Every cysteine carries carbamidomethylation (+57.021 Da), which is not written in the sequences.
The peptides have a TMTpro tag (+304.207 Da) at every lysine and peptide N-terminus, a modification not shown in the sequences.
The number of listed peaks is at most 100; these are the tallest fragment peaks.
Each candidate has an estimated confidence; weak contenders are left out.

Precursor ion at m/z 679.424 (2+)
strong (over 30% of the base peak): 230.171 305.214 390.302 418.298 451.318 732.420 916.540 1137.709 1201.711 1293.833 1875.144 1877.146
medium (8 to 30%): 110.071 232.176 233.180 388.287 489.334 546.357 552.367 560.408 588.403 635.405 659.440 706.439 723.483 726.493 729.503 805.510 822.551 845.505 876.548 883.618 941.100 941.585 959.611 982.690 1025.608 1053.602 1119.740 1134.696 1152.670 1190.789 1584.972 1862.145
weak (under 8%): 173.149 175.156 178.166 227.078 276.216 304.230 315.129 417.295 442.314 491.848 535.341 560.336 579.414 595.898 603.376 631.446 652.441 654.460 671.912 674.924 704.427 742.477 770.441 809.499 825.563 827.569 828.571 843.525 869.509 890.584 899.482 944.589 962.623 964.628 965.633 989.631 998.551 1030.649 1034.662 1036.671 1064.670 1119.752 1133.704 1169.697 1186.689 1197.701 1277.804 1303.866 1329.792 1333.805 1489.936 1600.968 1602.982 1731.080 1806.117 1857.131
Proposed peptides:
1. IAVAM[+15.9949]TK (confidence 0.98)
Modifications: oxidation on M5
Elemental formula: C48[13C]14H110N10[15N]4O16S
Calculated mass: 1356.8296 Da
Bond coverage: 6 of 6
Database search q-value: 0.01
Residues the ladder does not order: none
Fragment annotation: intact tag at 305.214; a(1) at 390.302; b(1) at 418.298; y(1) at 451.318; b(2) at 489.334; y(2)-NH3 at 535.341; y(2) at 552.367; a(3) at 560.408; b(3) at 588.403; a(4) at 631.446; y(3)-CH4SO at 635.405; b(4) at 659.440; y(4)-CH4SO at 706.439; b(5)-CH4SO at 742.477; y(4) at 770.441; y(5)-CH4SO at 805.510; b(6)-CH4SO at 843.525; y(5) at 869.509; y(6)-CH4SO at 876.548

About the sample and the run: Proteolysis was carried out with trypsin. MS instrument: Orbitrap Exploris 480. Peaks come from MaxQuant's processed lists, in which most multiply charged fragments are given as 1+.